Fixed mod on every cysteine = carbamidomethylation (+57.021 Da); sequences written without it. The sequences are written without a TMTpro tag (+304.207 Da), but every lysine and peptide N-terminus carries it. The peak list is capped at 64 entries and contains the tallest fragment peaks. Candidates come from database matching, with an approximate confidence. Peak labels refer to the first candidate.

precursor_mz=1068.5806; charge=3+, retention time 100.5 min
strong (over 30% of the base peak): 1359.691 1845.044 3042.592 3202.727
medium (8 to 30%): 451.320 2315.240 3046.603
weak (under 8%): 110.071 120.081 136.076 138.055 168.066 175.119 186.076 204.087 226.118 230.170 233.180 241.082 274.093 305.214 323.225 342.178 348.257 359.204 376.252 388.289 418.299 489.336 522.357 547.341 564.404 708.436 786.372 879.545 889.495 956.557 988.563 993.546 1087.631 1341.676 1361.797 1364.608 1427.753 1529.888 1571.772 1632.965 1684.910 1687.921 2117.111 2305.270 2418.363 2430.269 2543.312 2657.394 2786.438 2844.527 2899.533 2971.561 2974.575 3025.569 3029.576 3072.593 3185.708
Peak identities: 136.076 -> immonium Y, 175.119 -> y1, 305.214 -> tag ion, 342.178 -> y3-17, 359.204 -> y3, 418.299 -> b1, 547.341 -> b2, 786.372 -> y7, 889.495 -> b5, 988.563 -> b6, 1087.631 -> b7, 1341.676 -> y12-18, 1359.691 -> y12, 1571.772 -> y14, 1632.965 -> b11, 1845.044 -> b13, 2117.111 -> y18, 2305.270 -> b17, 2315.240 -> y20, 2418.363 -> b18, 2430.269 -> y21, 2657.394 -> y23, 2786.438 -> y24
Assignment: LELNDVVYLIRPDPLSYLPNSEPSR
Certainty: 99%
Alternatives: -
Modifications: only the fixed ones | Monoisotopic mass: 3202.7199 Da | Precursor mass error: +0.0 ppm | Matched intensity: 33% | Protein match: Potassium channel subfamily T member 2 (Kcnt2, Q6UVM4) | Position in protein: 1100-1124 | Species: Rattus norvegicus

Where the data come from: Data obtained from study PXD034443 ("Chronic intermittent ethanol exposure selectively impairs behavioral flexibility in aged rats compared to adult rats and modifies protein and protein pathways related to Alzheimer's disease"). Biological source: Rattus norvegicus. Conditions of this sample: material: hippocampus; time: aged (70 weeks old at start); tmt mix: ethanol gavage and water gavage rats; fraction: 11. Proteins were digested with trypsin. Instrument: Q Exactive HF.